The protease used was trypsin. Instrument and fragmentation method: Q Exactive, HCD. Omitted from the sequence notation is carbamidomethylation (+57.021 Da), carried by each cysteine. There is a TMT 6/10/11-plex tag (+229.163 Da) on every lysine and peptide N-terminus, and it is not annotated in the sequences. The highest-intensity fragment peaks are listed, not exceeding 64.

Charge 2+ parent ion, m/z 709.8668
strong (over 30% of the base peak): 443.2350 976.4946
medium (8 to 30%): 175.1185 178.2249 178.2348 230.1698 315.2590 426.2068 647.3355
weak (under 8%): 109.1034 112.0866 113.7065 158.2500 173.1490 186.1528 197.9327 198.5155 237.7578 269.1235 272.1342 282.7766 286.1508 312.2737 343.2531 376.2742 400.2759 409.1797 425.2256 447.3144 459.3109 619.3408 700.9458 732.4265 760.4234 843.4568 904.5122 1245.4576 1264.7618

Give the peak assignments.
y1+ +R = 175.1185, y4+ +PGN = 443.2350, b1+ +L = 343.2531, b2+ +G = 400.2759, b4+ +SC = 647.3355, b5+ +I = 760.4234, b7+ +TD = 976.4946, y2-NH3+ = 272.1342, y4-H2O+ = 425.2256, y4-NH3+ = 426.2068, b6-H2O+ = 843.4568, a1+ = 315.2590, a3+ = 459.3109, a4+ = 619.3408, a5+ = 732.4265, int. PGN = 269.1235, imm(R-NH3) = 112.0866, tag ion = 230.1698

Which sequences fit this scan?
LGSCITDPGNR (99%)

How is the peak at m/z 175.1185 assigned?
The ion y1+ accounts for m/z 175.1185: the last residue (R), charge 1+.

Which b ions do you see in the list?
b1, b2, b4, b5 and b7.

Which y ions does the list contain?
y1 and y4.

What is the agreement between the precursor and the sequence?
The theoretical m/z is 709.8666, which gives an error of +0.3 ppm.